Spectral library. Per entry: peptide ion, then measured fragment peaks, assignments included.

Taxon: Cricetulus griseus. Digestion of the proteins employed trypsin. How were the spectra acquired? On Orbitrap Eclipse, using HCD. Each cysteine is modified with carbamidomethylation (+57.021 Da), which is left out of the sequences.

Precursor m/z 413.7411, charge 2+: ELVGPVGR
- 101.07: 8%
- 102.05: 17% a1+
- 110.07: 16%
- 112.09: 8% immonium R-NH3
- 113.07: 7%
- 120.08: 42%
- 120.09: 7%
- 129.10: 14%
- 136.07: 25%
- 147.11: 9%
- 155.08: 9%
- 157.13: 26%
- 161.07: 8%
- 169.13: 8%
- 173.13: 87%
- 175.12: 68% y1+
- 185.13: 15%
- 187.14: 8%
- 191.12: 8%
- 197.13: 27%
- 201.12: 100%
- 214.63: 27% y4++
- 215.14: 64% a2+
- 221.13: 17%
- 225.12: 8% b2-H2O+
- 232.14: 8% y2+
- 234.14: 10%
- 243.13: 29% b2+
- 244.17: 11%
- 255.66: 10%
- 264.17: 90%
- 265.62: 7%
- 288.20: 11%
- 296.20: 8%
- 301.68: 9%
- 305.19: 9%
- 313.71: 50%
- 324.19: 7% b3-H2O+
- 350.15: 8%
- 357.18: 11%
- 359.24: 14%
- 361.20: 36%
- 370.24: 7%
- 371.24: 11%
- 428.26: 27% y4+
- 478.21: 26%
- 480.26: 9%
- 485.28: 99% y5+
- 510.31: 32%
- 522.30: 18%
- 527.34: 77%
- 533.25: 18%
- 542.33: 11%
- 584.35: 62% y6+
- 608.32: 8%
- 609.38: 13%
- 616.30: 9%
- 626.41: 22%
- 641.40: 10%
- 652.41: 7%
- 657.41: 9%
- 670.42: 7%
- 733.33: 7%
- 804.36: 11%
Assignment confidence: 0.99

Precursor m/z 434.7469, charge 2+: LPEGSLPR
- 98.06: 3%
- 98.98: 14%
- 101.07: 2%
- 102.05: 2% immonium E
- 104.05: 3%
- 110.07: 4%
- 114.05: 2%
- 120.08: 6%
- 129.10: 15%
- 130.09: 4%
- 133.04: 8%
- 136.08: 16%
- 141.07: 3%
- 147.11: 11%
- 168.33: 2%
- 175.12: 12% y1+
- 180.10: 4%
- 183.15: 8% a2+
- 183.46: 2%
- 187.14: 2%
- 197.13: 4%
- 199.11: 9% internal-PE-CO
- 204.08: 6%
- 208.95: 2%
- 210.95: 7%
- 211.14: 7% b2+
- 214.16: 3%
- 227.10: 13% internal-PE
- 234.14: 8%
- 247.11: 2%
- 255.15: 3% y2-NH3+
- 272.17: 5% y2+
- 275.10: 2%
- 333.21: 3%
- 369.20: 5% y7-H2O++
- 378.16: 2%
- 378.20: 100% y7++
- 378.27: 4%
- 387.20: 2%
- 425.73: 11%
- 464.25: 4%
- 466.25: 5%
- 475.15: 2%
- 506.30: 2%
- 507.32: 3%
- 518.25: 2%
- 526.31: 4%
- 529.31: 33% y5+
- 547.96: 2%
- 608.29: 3%
- 618.36: 4%
- 627.32: 5%
- 636.35: 5%
- 640.33: 3%
- 657.50: 2%
- 658.35: 38% y6+
- 686.35: 3%
- 691.32: 2%
- 707.39: 3%
- 722.35: 2%
- 754.42: 2%
- 755.41: 18% y7+
Assignment confidence: 0.98